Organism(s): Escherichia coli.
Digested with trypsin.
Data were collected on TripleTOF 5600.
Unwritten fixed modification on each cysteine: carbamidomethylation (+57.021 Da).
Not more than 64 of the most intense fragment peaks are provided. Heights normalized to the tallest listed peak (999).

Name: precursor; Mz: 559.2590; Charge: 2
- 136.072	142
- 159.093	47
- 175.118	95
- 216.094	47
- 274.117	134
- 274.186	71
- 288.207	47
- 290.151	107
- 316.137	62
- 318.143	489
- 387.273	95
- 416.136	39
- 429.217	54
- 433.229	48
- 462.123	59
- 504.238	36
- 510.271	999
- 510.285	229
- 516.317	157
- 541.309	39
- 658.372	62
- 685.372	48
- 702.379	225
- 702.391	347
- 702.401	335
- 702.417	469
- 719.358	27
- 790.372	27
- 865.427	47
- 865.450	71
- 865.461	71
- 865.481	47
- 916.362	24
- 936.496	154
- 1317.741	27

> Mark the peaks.
m/z 175.118: y1 +R
m/z 274.186: y2 +V
m/z 387.273: y3 +L
m/z 516.317: y4 +E
m/z 702.391: y5 +W
m/z 865.461: y6 +Y
m/z 433.229: y6^2+
m/z 936.496: y7 +A
m/z 685.372: y5-NH3
m/z 318.143: b3-H3PO4
m/z 510.271: p-H3PO4^2+
m/z 159.093: W immonium

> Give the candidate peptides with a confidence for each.
T[Phospho]AYWELVR
Confidence: 99%